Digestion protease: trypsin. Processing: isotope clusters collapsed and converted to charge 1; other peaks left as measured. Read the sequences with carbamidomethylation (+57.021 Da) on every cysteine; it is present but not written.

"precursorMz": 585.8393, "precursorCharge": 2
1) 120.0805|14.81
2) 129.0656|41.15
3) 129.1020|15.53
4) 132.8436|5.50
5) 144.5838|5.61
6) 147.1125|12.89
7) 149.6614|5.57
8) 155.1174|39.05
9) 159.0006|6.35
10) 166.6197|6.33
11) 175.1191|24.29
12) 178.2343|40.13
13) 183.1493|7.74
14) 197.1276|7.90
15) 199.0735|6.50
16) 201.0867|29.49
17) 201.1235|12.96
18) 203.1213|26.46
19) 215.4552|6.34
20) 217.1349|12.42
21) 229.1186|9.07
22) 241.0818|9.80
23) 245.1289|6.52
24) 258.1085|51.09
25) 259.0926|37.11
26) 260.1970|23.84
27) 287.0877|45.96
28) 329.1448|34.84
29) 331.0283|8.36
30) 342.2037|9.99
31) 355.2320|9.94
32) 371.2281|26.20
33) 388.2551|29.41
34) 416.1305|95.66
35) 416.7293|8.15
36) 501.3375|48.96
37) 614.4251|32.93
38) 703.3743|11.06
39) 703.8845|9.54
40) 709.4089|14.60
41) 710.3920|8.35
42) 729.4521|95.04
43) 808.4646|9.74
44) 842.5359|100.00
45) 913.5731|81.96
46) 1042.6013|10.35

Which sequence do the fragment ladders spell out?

For precursor m/z 585.8393 and charge 2+: neutral mass 1169.664 Da.

y series read C-terminus first; origin at water plus a proton (19.018):
y1 147.1125: +128.0947 = K
y2 260.1970: +113.0845 = L/I
y3 388.2551: +128.0581 = Q
y4 501.3375: +113.0824 = L/I
y5 614.4251: +113.0876 = L/I
y6 729.4521: +115.0270 = possibly D
y7 842.5359: +113.0838 = L/I
y8 913.5731: +71.0372 = A
y9 1042.6013: +129.0282 = E
From: last y ion; to: whole peptide (MH+); difference: 128.07 = a gap consistent with Q, or A + G

Start at 1.007 (a proton) and follow the b series from the N-terminus:
b(n) 129.0656: +128.0583 = a gap consistent with Q, or A + G
b(n) 258.1085: +129.0429 = E
b(n) 329.1448: +71.0363 = A

That gives <gap 128.0583>EAL<gap 115.0270>LLQLK; these steps do not settle the rest. L is written for L/I.

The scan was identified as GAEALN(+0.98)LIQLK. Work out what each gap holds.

- GA: calculated 128.059, observed 128.0583
- N(+0.98): calculated 115.027, observed 115.0270
Its calculated mass is 1169.666 Da, and the precursor gives 1169.664.

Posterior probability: 99%
Peak identities: 842.5359 [y7]; 729.4521 [y6]; 913.5731 [y8]; 258.1085 [b3]; 501.3375 [y4]; 129.0656 [b2]; 329.1448 [b4]; 614.4251 [y5]; 201.0867 [internal AE]; 388.2551 [y3]; 371.2281 [y3-NH3]; 260.1970 [y2]; 129.1020 [y1-H2O]; 201.1235 [internal LN(+0.98)-CO]; 147.1125 [y1]; 1042.6013 [y9]; 342.2037 [internal LN(+0.98)L]; 355.2320 [internal LIQ]; 229.1186 [internal LN(+0.98)]